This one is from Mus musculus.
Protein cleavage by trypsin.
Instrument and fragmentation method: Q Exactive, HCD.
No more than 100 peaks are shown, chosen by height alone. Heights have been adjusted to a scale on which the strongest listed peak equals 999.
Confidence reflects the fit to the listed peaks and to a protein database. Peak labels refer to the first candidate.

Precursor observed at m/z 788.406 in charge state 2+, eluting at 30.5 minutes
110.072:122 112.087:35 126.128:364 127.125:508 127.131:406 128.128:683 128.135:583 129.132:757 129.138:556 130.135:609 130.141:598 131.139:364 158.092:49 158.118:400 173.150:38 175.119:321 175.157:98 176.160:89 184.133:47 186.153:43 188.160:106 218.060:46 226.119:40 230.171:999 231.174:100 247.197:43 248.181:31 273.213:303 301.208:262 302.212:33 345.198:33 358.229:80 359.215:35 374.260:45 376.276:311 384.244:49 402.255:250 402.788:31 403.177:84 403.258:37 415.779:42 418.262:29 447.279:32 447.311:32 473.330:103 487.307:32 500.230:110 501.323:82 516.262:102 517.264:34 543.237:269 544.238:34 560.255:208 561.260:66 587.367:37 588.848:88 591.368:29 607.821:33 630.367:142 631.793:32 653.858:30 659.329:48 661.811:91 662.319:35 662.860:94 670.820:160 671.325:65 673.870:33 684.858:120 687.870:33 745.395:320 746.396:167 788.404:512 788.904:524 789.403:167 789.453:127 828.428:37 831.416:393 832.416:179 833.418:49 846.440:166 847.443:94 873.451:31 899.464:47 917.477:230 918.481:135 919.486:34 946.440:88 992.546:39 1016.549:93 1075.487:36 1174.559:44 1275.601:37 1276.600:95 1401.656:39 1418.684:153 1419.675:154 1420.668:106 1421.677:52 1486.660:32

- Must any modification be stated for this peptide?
  Yes, it bears a TMT 6/10/11-plex tag on the N-terminus and carbamidomethylation on C12.

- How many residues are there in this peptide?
  Number of residues: 13.

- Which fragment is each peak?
    175.119 y1+ +R
  560.255 y5+
  659.329 y6+ +V
  831.416 y8+ +TA
  946.440 y9+ +D
  1075.487 y10+ +E
  1174.559 y11+ +V
  1275.601 y12+ +T
  301.208 b1+ +(tmt)-A
  402.255 b2+ +T
  501.323 b3+ +V
  630.367 b4+ +E
  745.395 b5+ +D
  846.440 b6+ +T
  917.477 b7+ +A
  1016.549 b8+ +V
  158.092 y1-NH3+
  543.237 y5-NH3+
  384.244 b2-H2O+
  828.428 b6-H2O+
  899.464 b7-H2O+
  273.213 a1+
  374.260 a2+
  473.330 a3+
  788.404 prec++
  218.060 int GC(cam)
  226.119 int PAG
  112.087 immonium R-NH3
  230.171 tag ion
  126.128 reporter
  127.125 reporter
  127.131 reporter
  128.128 reporter
  128.135 reporter
  129.132 reporter
  129.138 reporter
  130.135 reporter
  130.141 reporter
  131.139 reporter
  231.174 tag ion isotope
  302.212 b1+ isotope
  403.258 b2+ isotope
  544.238 y5-NH3+ isotope
  561.260 y5+ isotope
  746.396 b5+ isotope
  788.904 prec++ isotope
  789.403 prec++ 2nd isotope
  832.416 y8+ isotope
  833.418 y8+ 2nd isotope
  847.443 b6+ isotope
  918.481 b7+ isotope
  919.486 b7+ 2nd isotope

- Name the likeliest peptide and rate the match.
  (tmt)-ATVEDTAVPAGC(cam)R
Conf.: high, 99%
Other candidates: n/a